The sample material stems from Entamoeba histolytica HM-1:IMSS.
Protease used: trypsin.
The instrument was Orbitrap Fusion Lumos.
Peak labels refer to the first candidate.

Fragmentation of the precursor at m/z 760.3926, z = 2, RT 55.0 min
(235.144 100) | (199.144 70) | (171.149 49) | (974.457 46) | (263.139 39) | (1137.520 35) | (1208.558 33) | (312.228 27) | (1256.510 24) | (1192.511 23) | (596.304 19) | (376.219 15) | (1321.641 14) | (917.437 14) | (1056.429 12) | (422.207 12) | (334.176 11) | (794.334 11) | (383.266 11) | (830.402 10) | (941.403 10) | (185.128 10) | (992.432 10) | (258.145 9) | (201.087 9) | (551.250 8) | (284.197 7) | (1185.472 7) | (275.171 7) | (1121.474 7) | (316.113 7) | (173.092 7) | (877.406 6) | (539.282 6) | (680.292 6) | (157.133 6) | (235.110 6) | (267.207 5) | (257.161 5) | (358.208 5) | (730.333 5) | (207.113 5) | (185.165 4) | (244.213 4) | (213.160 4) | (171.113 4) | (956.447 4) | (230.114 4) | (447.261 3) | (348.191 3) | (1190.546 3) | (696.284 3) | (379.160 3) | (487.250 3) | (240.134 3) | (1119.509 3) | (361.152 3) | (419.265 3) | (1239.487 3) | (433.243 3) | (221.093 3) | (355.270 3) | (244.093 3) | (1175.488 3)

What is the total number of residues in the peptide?
Its length is 14 residues.

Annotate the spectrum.
275.171 y2, 376.219 y3, 539.282 y4, 596.304 y5, 830.402 y7, 917.437 y8, 974.457 y9, 1137.520 y10, 1208.558 y11, 1321.641 y12, 199.144 b2, 312.228 b3, 383.266 b4, 257.161 y2-H2O, 258.145 y2-NH3, 358.208 y3-H2O, 956.447 y9-H2O, 1119.509 y10-H2O, 1190.546 y11-H2O, 171.149 a2, 355.270 a4, 157.133 internal IA-CO, 185.128 internal IA, 185.165 internal VI-CO, 207.113 internal AY-CO, 213.160 internal VI, 221.093 internal YG, 230.114 internal TQ, 235.110 internal AY, 284.197 internal VIA, 348.191 internal IAY, 379.160 internal AYGS, 447.261 internal VIAY

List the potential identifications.
VVIAYGSAYGYTQK (0.99)

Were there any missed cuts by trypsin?
Count: 0.